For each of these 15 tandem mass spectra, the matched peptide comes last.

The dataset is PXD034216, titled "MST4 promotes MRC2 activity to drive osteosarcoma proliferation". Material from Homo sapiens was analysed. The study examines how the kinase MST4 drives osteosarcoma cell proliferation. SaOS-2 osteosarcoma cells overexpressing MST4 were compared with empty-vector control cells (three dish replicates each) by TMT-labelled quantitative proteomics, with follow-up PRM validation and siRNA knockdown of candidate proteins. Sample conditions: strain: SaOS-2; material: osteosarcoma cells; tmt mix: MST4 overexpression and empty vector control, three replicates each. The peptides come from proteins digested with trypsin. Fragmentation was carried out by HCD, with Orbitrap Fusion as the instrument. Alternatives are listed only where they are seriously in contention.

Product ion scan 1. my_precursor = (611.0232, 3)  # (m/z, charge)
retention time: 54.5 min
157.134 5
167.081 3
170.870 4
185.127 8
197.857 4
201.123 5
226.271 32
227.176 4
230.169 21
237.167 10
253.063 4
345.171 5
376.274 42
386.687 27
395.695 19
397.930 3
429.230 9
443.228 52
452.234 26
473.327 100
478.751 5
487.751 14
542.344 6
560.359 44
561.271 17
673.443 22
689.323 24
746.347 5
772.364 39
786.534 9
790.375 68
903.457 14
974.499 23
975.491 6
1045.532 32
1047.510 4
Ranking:
1. [+229.1629]-ESDQTLAALLSPK[+229.1629] (confidence 99%)
Elemental formula: C75[13C]8H141N17[15N]2O26
Theoretical neutral mass: 1830.0504 Da
Precursor error: -1.4 ppm
Source protein: Protein SON (SON, P18583)
Taxon: Homo sapiens
Measured neutral mass: 1830.048 Da
Fragment assignments: 157.134 int LA-CO | 185.127 int LA | 201.123 int LS | 227.176 int LL | 230.169 whole tag | 237.167 y2²⁺ | 376.274 y1 | 473.327 y2 | 542.344 y3-H2O | 560.359 y3 | 561.271 b3 | 673.443 y4 | 689.323 b4 | 772.364 b5-H2O | 786.534 y5 | 790.375 b5 | 903.457 b6 | 974.499 b7 | 1045.532 b8

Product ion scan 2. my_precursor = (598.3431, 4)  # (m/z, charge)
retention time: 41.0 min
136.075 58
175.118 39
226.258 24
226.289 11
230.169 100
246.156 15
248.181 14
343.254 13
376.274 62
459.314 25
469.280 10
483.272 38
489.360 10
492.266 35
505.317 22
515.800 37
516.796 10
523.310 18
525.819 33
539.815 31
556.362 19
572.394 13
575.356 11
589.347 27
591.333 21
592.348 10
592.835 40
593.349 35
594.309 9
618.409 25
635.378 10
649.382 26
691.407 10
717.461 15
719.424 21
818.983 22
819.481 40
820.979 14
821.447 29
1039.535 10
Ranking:
1. [+229.1629]-AEK[+229.1629]ENPGLTQDIIM[+15.9949]K[+229.1629] (confidence 90%)
Elemental formula: C96[13C]12H183N22[15N]3O32S
Theoretical neutral mass: 2389.3495 Da
Precursor error: -2.6 ppm
Source protein: Programmed cell death protein 10 (PDCD10, Q9BUL8)
Taxon: Homo sapiens
Measured neutral mass: 2389.343 Da
Fragment assignments: 230.169 whole tag | 376.274 y1 | 459.314 y2-CH4SO | 515.800 b5²⁺ | 523.310 y2 | 572.394 y3-CH4SO | 592.835 b7²⁺ | 649.382 b8²⁺ | 821.447 b11²⁺

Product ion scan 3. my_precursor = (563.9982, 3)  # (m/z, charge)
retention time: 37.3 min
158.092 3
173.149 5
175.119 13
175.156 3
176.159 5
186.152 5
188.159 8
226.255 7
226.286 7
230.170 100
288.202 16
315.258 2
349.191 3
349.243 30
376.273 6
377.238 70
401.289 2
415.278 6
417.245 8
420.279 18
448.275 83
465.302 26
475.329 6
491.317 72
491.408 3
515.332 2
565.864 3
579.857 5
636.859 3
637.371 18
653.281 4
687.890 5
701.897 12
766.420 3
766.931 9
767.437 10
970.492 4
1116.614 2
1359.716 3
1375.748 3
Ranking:
1. [+229.1629]-IK[+229.1629]ELSEDEIR (confidence 90%)
Elemental formula: C68[13C]8H130N16[15N]2O24
Theoretical neutral mass: 1688.9714 Da
Precursor error: +0.8 ppm
Source protein: 52 kDa repressor of the inhibitor of the protein kinase (THAP12, O43422)
Taxon: Homo sapiens
Measured neutral mass: 1688.973 Da
Fragment assignments: 158.092 y1-NH3 | 175.119 y1 | 230.170 whole tag | 288.202 y2 | 315.258 a1 | 415.278 b3²⁺ | 417.245 y3 | 515.332 b5²⁺ | 579.857 b6²⁺ | 637.371 b7²⁺ | 701.897 b8²⁺

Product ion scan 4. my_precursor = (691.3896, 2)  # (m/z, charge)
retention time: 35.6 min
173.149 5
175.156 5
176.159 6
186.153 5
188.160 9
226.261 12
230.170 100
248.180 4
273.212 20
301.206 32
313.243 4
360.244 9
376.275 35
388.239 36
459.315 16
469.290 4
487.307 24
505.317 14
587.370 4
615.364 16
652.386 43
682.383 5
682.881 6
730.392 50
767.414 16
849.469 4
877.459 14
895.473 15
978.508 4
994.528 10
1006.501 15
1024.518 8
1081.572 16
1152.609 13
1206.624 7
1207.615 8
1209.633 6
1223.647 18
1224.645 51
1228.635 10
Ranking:
1. [+229.1629]-ASVQDFEK[+229.1629] (confidence 99%)
Elemental formula: C56[13C]8H102N12[15N]2O19
Theoretical neutral mass: 1380.7655 Da
Precursor error: -0.6 ppm
Source protein: Transcription termination factor 3, mitochondrial (MTERF3, Q96E29)
Taxon: Homo sapiens
Measured neutral mass: 1380.765 Da
Fragment assignments: 230.170 whole tag | 273.212 a1 | 301.206 b1 | 360.244 a2 | 376.275 y1 | 388.239 b2 | 459.315 a3 | 487.307 b3 | 505.317 y2 | 587.370 a4 | 615.364 b4 | 652.386 y3 | 682.383 precursor-H2O²⁺ | 682.881 precursor-NH3²⁺ | 730.392 b5 | 767.414 y4 | 849.469 a6 | 877.459 b6 | 895.473 y5 | 978.508 a7 | 1006.501 b7 | 1081.572 y7

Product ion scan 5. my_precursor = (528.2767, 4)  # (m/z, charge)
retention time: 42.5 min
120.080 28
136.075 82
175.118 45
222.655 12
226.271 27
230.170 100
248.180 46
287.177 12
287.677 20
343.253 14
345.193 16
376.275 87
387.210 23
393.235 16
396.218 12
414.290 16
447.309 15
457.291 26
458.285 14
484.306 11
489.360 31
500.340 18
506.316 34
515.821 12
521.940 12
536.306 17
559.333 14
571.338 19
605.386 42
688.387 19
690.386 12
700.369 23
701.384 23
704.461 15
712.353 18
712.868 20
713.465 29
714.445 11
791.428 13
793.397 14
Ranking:
1. [+229.1629]-YLVVNADEGEPGTC[+57.0215]K[+229.1629] (confidence 99%)
Elemental formula: C86[13C]8H150N20[15N]2O30S
Theoretical neutral mass: 2109.0818 Da
Precursor error: -1.9 ppm
Source protein: NADH dehydrogenase [ubiquinone] flavoprotein 1, mitochondrial (NDUFV1, P49821)
Taxon: Homo sapiens
Measured neutral mass: 2109.078 Da
Fragment assignments: 136.075 imm(Y) | 230.170 whole tag | 376.275 y1 | 387.210 y5-H2O²⁺ | 393.235 b1 | 396.218 y5²⁺ | 506.316 b2 | 536.306 y2 | 605.386 b3 | 704.461 b4 | 791.428 y5

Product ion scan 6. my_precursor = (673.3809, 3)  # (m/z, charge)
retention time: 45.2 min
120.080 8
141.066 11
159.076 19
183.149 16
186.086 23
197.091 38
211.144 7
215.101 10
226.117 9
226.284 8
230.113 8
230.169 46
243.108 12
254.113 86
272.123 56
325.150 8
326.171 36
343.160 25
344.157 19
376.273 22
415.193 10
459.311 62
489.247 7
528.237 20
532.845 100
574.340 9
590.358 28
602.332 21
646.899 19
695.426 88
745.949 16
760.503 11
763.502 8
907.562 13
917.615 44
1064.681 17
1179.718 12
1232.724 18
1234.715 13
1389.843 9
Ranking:
1. [+42.0106]-ATGANATPLDFPSK[+229.1629]K[+229.1629] (confidence 99%)
Elemental formula: C85[13C]8H150N20[15N]2O27
Theoretical neutral mass: 2017.1250 Da
Precursor error: -2.0 ppm
Source protein: Splicing factor 1 (SF1, Q15637)
Taxon: Homo sapiens
Measured neutral mass: 2017.121 Da
Fragment assignments: 120.080 imm(F) | 141.066 int TG-H2O | 159.076 int TG | 183.149 int PL-CO | 186.086 int AN | 197.091 b2-H2O | 211.144 int PL | 215.101 b2 | 230.113 int TGA | 230.169 whole tag | 243.108 int GAN | 254.113 b3-H2O | 272.123 b3 | 325.150 b4-H2O | 326.171 int PLD | 343.160 b4 | 344.157 int TGAN | 376.273 y1 | 459.311 y4²⁺ | 528.237 b6 | 532.845 y5²⁺ | 590.358 y6²⁺ | 646.899 y7²⁺ | 695.426 y8²⁺ | 745.949 y9²⁺ | 917.615 y4 | 1064.681 y5 | 1179.718 y6 | 1389.843 y8

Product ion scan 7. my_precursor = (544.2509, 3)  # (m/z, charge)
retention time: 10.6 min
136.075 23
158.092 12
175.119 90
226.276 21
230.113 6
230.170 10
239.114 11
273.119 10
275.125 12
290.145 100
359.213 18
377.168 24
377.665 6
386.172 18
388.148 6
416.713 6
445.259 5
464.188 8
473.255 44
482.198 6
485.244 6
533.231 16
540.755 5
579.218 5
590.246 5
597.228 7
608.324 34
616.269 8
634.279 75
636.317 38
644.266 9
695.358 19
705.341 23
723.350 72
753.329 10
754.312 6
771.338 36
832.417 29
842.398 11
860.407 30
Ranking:
1. [+229.1629]-ENYSHHTQDDR (confidence 99%)
Elemental formula: C64[13C]4H100N21[15N]O25
Theoretical neutral mass: 1629.7335 Da
Precursor error: -1.6 ppm
Source protein: TATA-binding protein-associated factor 2N (TAF15, Q92804)
Taxon: Homo sapiens
Measured neutral mass: 1629.731 Da
Fragment assignments: 136.075 imm(Y) | 158.092 y1-NH3 | 175.119 y1 | 230.113 int TQ | 230.170 whole tag | 239.114 int HT | 273.119 y2-NH3 | 275.125 int HH | 290.145 y2 | 359.213 b1 | 377.168 y6-H2O²⁺ | 386.172 y6²⁺ | 388.148 y3-NH3 | 445.259 a2 | 473.255 b2 | 482.198 int HTQD | 533.231 y4 | 540.755 b7-H2O²⁺ | 608.324 a3 | 616.269 y5-H2O | 634.279 y5 | 636.317 b3 | 695.358 a4 | 705.341 b4-H2O | 723.350 b4 | 753.329 y6-H2O | 754.312 y6-NH3 | 771.338 y6 | 832.417 a5 | 842.398 b5-H2O | 860.407 b5

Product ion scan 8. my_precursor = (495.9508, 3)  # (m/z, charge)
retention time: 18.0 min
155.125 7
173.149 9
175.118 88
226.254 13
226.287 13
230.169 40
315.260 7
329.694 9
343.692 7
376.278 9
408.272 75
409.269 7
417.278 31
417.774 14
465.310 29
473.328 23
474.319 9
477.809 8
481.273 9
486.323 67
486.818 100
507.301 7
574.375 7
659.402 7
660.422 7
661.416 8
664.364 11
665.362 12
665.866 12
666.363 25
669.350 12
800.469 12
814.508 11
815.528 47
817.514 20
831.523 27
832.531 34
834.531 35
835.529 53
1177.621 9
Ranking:
1. [+229.1629]-NEGRPETPK[+229.1629] (confidence 90%)
Elemental formula: C58[13C]8H110N16[15N]2O20
Theoretical neutral mass: 1484.8353 Da
Precursor error: -3.2 ppm
Source protein: Nipped-B-like protein (NIPBL, Q6KC79)
Taxon: Homo sapiens
Measured neutral mass: 1484.831 Da
Fragment assignments: 230.169 whole tag | 343.692 b4²⁺ | 376.278 y1 | 473.328 y2 | 507.301 y7²⁺ | 574.375 y3 | 669.350 b4-NH3 | 800.469 y5

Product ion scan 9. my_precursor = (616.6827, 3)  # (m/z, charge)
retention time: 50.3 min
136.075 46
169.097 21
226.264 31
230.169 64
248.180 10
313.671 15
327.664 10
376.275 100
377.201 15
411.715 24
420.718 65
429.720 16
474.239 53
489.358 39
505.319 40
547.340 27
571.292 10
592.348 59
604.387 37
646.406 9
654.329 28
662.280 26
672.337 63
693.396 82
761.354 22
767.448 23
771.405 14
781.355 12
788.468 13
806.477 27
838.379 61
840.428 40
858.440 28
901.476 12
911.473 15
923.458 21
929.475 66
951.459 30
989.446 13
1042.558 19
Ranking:
1. [+229.1629]-EDPTVSALLTSEK[+229.1629] (confidence 99%)
Elemental formula: C75[13C]8H140N16[15N]2O28
Theoretical neutral mass: 1847.0294 Da
Precursor error: -1.7 ppm
Source protein: Glutathione S-transferase omega-1 (GSTO1, P78417)
Taxon: Homo sapiens
Measured neutral mass: 1847.026 Da
Fragment assignments: 230.169 whole tag | 376.275 y1 | 474.239 b2 | 505.319 y2 | 571.292 b3 | 592.348 y3 | 654.329 b4-H2O | 672.337 b4 | 693.396 y4 | 771.405 b5 | 788.468 y5-H2O | 806.477 y5 | 840.428 b6-H2O | 858.440 b6 | 901.476 a7 | 911.473 b7-H2O | 929.475 b7 | 1042.558 b8

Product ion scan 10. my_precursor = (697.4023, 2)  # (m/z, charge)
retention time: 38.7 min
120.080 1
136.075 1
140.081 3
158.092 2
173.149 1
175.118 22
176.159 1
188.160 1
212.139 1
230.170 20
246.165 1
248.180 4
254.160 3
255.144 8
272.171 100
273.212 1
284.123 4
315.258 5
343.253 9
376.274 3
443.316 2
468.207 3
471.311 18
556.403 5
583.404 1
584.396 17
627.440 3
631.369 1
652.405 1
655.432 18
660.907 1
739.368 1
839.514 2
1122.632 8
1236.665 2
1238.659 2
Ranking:
1. [+229.1629]-LQLAPSPADPR (confidence 99%)
Elemental formula: C59[13C]4H105N16[15N]O18
Theoretical neutral mass: 1392.7928 Da
Precursor error: -2.0 ppm
Source protein: tRNA endonuclease ANKZF1 (ANKZF1, Q9H8Y5)
Taxon: Homo sapiens
Measured neutral mass: 1392.790 Da
Fragment assignments: 158.092 y1-NH3 | 175.118 y1 | 230.170 whole tag | 254.160 y2-H2O | 255.144 y2-NH3 | 272.171 y2 | 284.123 int PAD | 315.258 a1 | 343.253 b1 | 443.316 a2 | 468.207 int PSPAD | 471.311 b2 | 556.403 a3 | 584.396 b3 | 627.440 a4 | 655.432 b4 | 739.368 y7 | 839.514 b6 | 1122.632 b9

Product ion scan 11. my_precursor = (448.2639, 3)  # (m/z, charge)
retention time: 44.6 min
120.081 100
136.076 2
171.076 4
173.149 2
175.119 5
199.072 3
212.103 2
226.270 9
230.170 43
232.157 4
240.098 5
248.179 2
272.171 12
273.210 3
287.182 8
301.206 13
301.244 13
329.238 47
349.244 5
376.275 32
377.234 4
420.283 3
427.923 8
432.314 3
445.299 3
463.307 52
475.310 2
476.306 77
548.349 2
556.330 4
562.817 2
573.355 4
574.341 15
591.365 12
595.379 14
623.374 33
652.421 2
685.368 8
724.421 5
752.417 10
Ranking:
1. [+229.1629]-VFFEQSK[+229.1629] (confidence 98%)
Elemental formula: C58[13C]8H101N11[15N]2O16
Theoretical neutral mass: 1341.7698 Da
Precursor error: +0.0 ppm
Source protein: DNA ligase 3 (LIG3, P49916)
Taxon: Homo sapiens
Measured neutral mass: 1341.770 Da
Fragment assignments: 120.081 imm(F) | 230.170 whole tag | 232.157 y2²⁺ | 287.182 y3-H2O²⁺ | 301.244 a1 | 329.238 b1 | 376.275 y1 | 445.299 y2-H2O | 463.307 y2 | 476.306 b2 | 573.355 y3-H2O | 574.341 y3-NH3 | 591.365 y3 | 595.379 a3 | 623.374 b3 | 724.421 a4 | 752.417 b4

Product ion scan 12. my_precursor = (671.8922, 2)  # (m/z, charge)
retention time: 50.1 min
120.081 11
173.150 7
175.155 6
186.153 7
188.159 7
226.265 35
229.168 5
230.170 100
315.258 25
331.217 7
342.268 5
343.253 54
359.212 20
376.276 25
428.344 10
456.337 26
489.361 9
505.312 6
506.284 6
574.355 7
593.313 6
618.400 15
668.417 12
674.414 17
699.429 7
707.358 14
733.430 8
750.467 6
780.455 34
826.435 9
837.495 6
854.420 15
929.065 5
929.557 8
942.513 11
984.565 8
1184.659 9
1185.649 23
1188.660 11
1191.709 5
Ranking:
1. [+229.1629]-EFSNFLK[+229.1629] (confidence 99%)
Elemental formula: C58[13C]8H101N11[15N]2O16
Theoretical neutral mass: 1341.7698 Da
Precursor error: +0.0 ppm
Source protein: Rho GTPase-activating protein 10 (ARHGAP10, A1A4S6)
Taxon: Homo sapiens
Measured neutral mass: 1341.770 Da
Fragment assignments: 120.081 imm(F) | 230.170 whole tag | 331.217 a1 | 359.212 b1 | 376.276 y1 | 489.361 y2 | 506.284 b2 | 593.313 b3 | 707.358 b4 | 733.430 y4-NH3 | 750.467 y4 | 837.495 y5 | 854.420 b5 | 984.565 y6

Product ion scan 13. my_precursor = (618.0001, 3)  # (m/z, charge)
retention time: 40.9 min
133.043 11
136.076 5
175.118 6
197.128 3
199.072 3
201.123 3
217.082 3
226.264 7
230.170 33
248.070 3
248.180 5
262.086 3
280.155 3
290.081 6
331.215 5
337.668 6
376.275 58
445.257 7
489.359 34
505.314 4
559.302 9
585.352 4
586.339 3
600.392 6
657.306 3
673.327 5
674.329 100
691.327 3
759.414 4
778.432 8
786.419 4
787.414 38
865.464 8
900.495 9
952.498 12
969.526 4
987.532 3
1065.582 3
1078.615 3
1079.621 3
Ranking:
1. [+229.1629]-TNNDILSSC[+57.0215]EIK[+229.1629] (confidence 99%)
Elemental formula: C72[13C]8H136N18[15N]2O27S
Theoretical neutral mass: 1850.9814 Da
Precursor error: -1.6 ppm
Source protein: Syntaxin-binding protein 4 (STXBP4, Q6ZWJ1)
Taxon: Homo sapiens
Measured neutral mass: 1850.978 Da
Fragment assignments: 133.043 imm(C(cam)) | 201.123 int LS | 230.170 whole tag | 248.070 int SC[+57.0215] | 262.086 int C[+57.0215]E-CO | 290.081 int C[+57.0215]E | 331.215 b1 | 376.275 y1 | 445.257 b2 | 489.359 y2 | 559.302 b3 | 600.392 y3-H2O | 657.306 b4-NH3 | 674.329 b4 | 759.414 a5 | 778.432 y4 | 787.414 b5 | 865.464 y5 | 900.495 b6 | 952.498 y6 | 969.526 b7-H2O | 987.532 b7 | 1065.582 y7

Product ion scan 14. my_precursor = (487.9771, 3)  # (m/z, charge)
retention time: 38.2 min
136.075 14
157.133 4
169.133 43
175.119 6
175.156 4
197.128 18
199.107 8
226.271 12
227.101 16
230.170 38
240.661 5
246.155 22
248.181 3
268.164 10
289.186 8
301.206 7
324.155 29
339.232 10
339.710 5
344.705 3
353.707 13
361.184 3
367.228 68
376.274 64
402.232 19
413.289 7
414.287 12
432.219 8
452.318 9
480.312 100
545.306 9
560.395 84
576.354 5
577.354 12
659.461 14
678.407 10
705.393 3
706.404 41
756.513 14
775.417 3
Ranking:
1. [+229.1629]-HLPEPVAIK[+229.1629] (confidence 99%)
Elemental formula: C63[13C]8H118N14[15N]2O16
Theoretical neutral mass: 1460.9121 Da
Precursor error: -1.8 ppm
Source protein: Small subunit processome component 20 homolog (UTP20, O75691)
Taxon: Homo sapiens
Measured neutral mass: 1460.909 Da
Fragment assignments: 169.133 int PV-CO | 197.128 int PV | 199.107 int PE-CO | 227.101 int PE | 230.170 whole tag | 240.661 b2²⁺ | 268.164 int PVA | 289.186 b3²⁺ | 324.155 int PEP | 339.232 a1 | 344.705 b4-H2O²⁺ | 353.707 b4²⁺ | 367.228 b1 | 376.274 y1 | 402.232 b5²⁺ | 452.318 a2 | 480.312 b2 | 560.395 y3 | 659.461 y4 | 678.407 a4 | 706.404 b4 | 756.513 y5

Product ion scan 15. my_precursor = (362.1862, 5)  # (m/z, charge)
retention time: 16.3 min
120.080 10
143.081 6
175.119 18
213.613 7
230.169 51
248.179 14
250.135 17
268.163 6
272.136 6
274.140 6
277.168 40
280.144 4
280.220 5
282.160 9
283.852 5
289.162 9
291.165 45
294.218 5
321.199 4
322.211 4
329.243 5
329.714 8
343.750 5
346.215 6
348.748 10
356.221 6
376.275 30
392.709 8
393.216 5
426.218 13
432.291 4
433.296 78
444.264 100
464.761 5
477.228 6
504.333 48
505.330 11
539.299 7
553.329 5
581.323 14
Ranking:
1. [+229.1629]-C[+57.0215]HTTHSMALIHNR (confidence 90%)
Elemental formula: C72[13C]4H124N25[15N]O21S2
Theoretical neutral mass: 1805.8980 Da
Precursor error: -1.9 ppm
Source protein: DNA replication licensing factor MCM4 (MCM4, P33991)
Taxon: Homo sapiens
Measured neutral mass: 1805.895 Da
Fragment assignments: 175.119 y1 | 213.613 y3²⁺ | 230.169 whole tag | 272.136 y2-NH3 | 289.162 y2 | 426.218 y3 | 477.228 b6²⁺ | 539.299 y4